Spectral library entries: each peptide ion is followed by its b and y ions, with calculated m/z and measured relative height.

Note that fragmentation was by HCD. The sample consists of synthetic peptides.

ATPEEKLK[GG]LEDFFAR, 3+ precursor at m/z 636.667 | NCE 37
173.092, 34 b_2; 175.119, 38 y_1; 246.156, 10 y_2;
393.224, 17 y_3; 540.293, 84 y_4; 570.296, 11 y_8^2;
626.838, 8 y_9^2; 655.320, 68 y_5; 656.325, 21 b_6;
690.885, 13 y_10^2; 755.407, 13 y_11^2; 784.362, 77 y_6;
819.928, 22 y_12^2; 868.454, 23 y_13^2; 897.446, 100 y_7;
1139.584, 69 y_8; 1252.668, 47 y_9; 1253.674, 35 b_10;
1380.763, 8 y_10

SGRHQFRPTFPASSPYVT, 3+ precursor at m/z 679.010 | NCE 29
120.066, 10 y_1; 219.134, 14 y_2; 301.162, 3 b_3;
438.221, 2 b_4; 479.250, 5 y_4; 607.812, 18 b_10^2;
691.857, 11 b_12^2; 735.375, 10 y_13^2; 778.889, 57 b_14^2;
827.416, 4 b_15^2; 908.948, 100 b_16^2; 945.984, 1 y_16^2;
958.482, 8 b_17^2

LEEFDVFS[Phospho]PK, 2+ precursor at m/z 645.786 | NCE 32
147.113, 77 y_1; 244.166, 100 y_2; 372.177, 41 b_3;
411.164, 68 y_3; 558.232, 85 y_4; 657.301, 65 y_5;
772.328, 85 y_6; 919.396, 80 y_7

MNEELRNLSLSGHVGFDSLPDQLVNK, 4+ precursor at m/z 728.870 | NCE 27
147.113, 7 y_1; 246.091, 7 b_2; 261.156, 10 y_2;
360.224, 7 y_3; 375.133, 2 b_3; 387.184, 1 b_6^2;
407.227, 95 y_7^2; 444.206, 1 b_7^2; 463.769, 3 y_8^2;
473.308, 4 y_4; 500.748, 2 b_8^2; 544.264, 2 b_9^2;
601.367, 9 y_5; 633.972, 3 b_17^3; 644.322, 5 b_11^2;
662.983, 6 b_18^3; 666.843, 1 y_12^2; 716.394, 14 y_6;
741.362, 8 b_13^2; 784.907, 2 y_14^2; 790.896, 10 b_14^2;
803.768, 1 y_22^3; 813.446, 100 y_7; 819.407, 3 b_15^2;
846.782, 2 y_23^3; 856.934, 4 y_16^2; 887.404, 3 b_7;
889.796, 6 y_24^3; 892.941, 4 b_16^2; 913.476, 2 y_17^2;
922.789, 2 b_25^3; 927.810, 8 y_25^3; 950.455, 19 b_17^2;
956.992, 5 y_18^2; 993.971, 48 b_18^2; 1000.488, 4 b_8;
1013.563, 2 y_9; 1050.513, 15 b_19^2; 1087.520, 1 b_9;
1200.604, 2 b_10; 1287.636, 1 b_11; 1332.679, 3 y_12;
1344.658, 2 b_12; 1481.717, 1 b_13

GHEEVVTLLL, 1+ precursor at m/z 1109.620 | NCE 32
195.088, 39 b_2; 324.130, 32 b_3; 453.173, 87 b_4;
552.241, 100 b_5; 651.310, 40 b_6; 752.357, 21 b_7;
865.441, 30 b_8

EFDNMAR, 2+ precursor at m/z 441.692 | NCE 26
175.119, 32 y_1; 246.156, 66 y_2; 277.118, 3 b_2;
303.637, 3 y_5^2; 377.197, 47 y_3; 491.239, 52 y_4;
606.266, 100 y_5; 753.335, 7 y_6

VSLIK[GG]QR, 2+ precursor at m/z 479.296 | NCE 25
175.119, 7 y_1; 187.108, 29 b_2; 300.192, 17 b_3;
303.178, 24 y_2; 329.703, 14 y_4^2; 386.245, 57 y_5^2;
413.276, 8 b_4; 429.761, 40 y_6^2; 545.315, 100 y_3;
655.414, 7 b_5; 658.399, 80 y_4; 771.484, 60 y_5;
783.472, 2 b_6; 858.516, 56 y_6

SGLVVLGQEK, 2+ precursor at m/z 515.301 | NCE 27
145.061, 3 b_2; 147.113, 2 y_1; 258.145, 67 b_3;
276.155, 3 y_2; 357.213, 31 b_4; 386.732, 2 y_7^2;
404.214, 2 y_3; 443.274, 2 y_8^2; 456.282, 15 b_5;
461.235, 43 y_4; 569.366, 4 b_6; 574.320, 54 y_5;
673.388, 100 y_6; 772.456, 54 y_7; 885.540, 3 y_8;
942.562, 2 y_9

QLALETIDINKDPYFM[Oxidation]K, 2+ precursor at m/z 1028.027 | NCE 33
147.113, 7 y_1; 242.150, 51 b_2; 294.148, 34 y_2;
313.187, 71 b_3; 426.271, 14 b_4; 441.217, 26 y_3;
555.314, 9 b_5; 586.294, 9 y_9^2; 604.280, 6 y_4;
620.351, 4 b_11^2; 656.361, 6 b_6; 700.350, 2 y_11^2;
701.333, 100 y_5; 750.874, 4 y_12^2; 769.445, 2 b_7;
815.395, 3 y_13^2; 816.360, 11 y_6; 871.937, 3 y_14^2;
881.457, 2 b_15^2; 884.472, 6 b_8; 907.456, 6 y_15^2;
944.455, 5 y_7; 963.998, 2 y_16^2; 997.556, 3 b_9;
1058.498, 14 y_8; 1171.582, 10 y_9; 1286.609, 19 y_10;
1354.721, 17 b_12; 1399.693, 8 y_11; 1500.740, 11 y_12;
1614.837, 2 b_14; 1629.783, 7 y_13; 1742.867, 3 y_14;
1813.904, 3 y_15

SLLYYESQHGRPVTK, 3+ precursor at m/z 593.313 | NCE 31
147.113, 2 y_1; 201.123, 48 b_2; 248.160, 4 y_2;
314.207, 13 b_3; 397.735, 2 y_7^2; 444.282, 6 y_4;
505.281, 11 y_9^2; 569.802, 15 y_10^2; 600.383, 1 y_5;
651.333, 71 y_11^2; 657.404, 10 y_6; 716.354, 3 b_12^2;
732.865, 100 y_12^2; 789.407, 93 y_13^2; 794.463, 10 y_7;
1009.554, 6 y_9; 1138.596, 4 y_10; 1301.660, 2 y_11